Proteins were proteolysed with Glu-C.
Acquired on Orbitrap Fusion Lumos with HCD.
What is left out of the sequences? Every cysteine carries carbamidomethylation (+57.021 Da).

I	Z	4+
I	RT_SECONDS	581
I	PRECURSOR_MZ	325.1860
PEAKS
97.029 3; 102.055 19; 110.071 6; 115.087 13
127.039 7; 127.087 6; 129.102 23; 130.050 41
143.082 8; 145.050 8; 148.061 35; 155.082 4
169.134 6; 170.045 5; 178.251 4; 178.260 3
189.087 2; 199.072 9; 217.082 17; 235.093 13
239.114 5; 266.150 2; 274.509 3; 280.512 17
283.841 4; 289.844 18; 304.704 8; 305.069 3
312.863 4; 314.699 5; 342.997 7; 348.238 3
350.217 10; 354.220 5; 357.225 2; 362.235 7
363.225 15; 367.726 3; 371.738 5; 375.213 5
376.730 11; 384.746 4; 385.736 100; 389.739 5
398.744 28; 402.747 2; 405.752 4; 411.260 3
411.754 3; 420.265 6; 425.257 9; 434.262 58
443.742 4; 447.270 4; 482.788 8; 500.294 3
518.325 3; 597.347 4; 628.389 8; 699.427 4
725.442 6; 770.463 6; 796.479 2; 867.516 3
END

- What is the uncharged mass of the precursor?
  That works out to 1296.715 Da: (m/z − 1.00728) × 4.

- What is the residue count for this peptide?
  Number of residues: 13.

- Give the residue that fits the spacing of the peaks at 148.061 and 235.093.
  Gap of 87.032 observed, consistent with residue mass 87.032 for serine (S).

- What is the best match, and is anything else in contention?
  AAKRKASGPPVSE (prob. 0.99)

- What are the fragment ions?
  102.055 = imm. E, 115.087 = a2+, 127.087 = b3-H2O++, 130.050 = y1-H2O+, 143.082 = b2+, 148.061 = y1+, 155.082 = int GP, 217.082 = y2-H2O+, 235.093 = y2+, 289.844 = b9+++, 304.704 = b6-H2O++, 357.225 = b7++, 376.730 = b8-H2O++, 385.736 = b8++, 425.257 = b9-H2O++, 434.262 = b9++, 482.788 = b10++, 770.463 = b8+, 867.516 = b9+

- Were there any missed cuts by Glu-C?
  Missed cleavages: none.

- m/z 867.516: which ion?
  The signal at m/z 867.516 corresponds to b9+, namely the first 9 residues (AAKRKASGP), charge 1+.

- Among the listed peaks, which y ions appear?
  y1 and y2.